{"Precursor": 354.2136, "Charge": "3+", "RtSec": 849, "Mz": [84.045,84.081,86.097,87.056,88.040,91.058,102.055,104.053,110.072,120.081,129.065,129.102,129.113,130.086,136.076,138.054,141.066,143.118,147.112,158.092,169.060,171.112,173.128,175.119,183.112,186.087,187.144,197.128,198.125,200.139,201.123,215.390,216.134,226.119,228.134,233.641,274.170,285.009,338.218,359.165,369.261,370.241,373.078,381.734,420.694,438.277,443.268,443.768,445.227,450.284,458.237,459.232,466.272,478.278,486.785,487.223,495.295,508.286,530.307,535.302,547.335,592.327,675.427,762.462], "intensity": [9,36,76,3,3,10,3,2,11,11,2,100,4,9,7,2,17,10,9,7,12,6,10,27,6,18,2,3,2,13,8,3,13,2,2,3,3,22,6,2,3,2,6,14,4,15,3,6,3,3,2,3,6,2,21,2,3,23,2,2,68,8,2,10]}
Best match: ANLSKPFKR
Match confidence: confident, 99%
Modified residues: none; Calculated mass: 1059.6189 Da; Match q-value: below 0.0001; Protein: CCHC-type domain-containing protein (A0A7M7Q1B0); Neutral mass: 1059.619 Da
Assigned peaks: 175.119 -> y1, 450.284 -> y3, 547.335 -> y4, 274.170 -> y4++, 675.427 -> y5, 338.218 -> y5++, 762.462 -> y6, 381.734 -> y6++, 438.277 -> y7++, 495.295 -> y8++, 186.087 -> b2, 530.307 -> y4-NH3, 486.785 -> y8-NH3++, 169.060 -> b2-NH3, 158.092 -> a2, 173.128 -> internal-LS-CO, 183.112 -> internal-LS-H2O, 198.125 -> internal-SK-H2O, 200.139 -> internal-NL-CO, 201.123 -> internal-LS, 216.134 -> internal-SK, 228.134 -> internal-NL, 84.081 -> K-NH3 immonium, 86.097 -> L/I immonium, 87.056 -> N immonium, 120.081 -> F immonium, 129.113 -> R immonium

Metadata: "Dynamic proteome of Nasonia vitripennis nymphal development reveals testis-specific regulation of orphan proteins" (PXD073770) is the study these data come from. Sample: Nasonia vitripennis. The protease used was trypsin. The measurements were made on Q Exactive HF.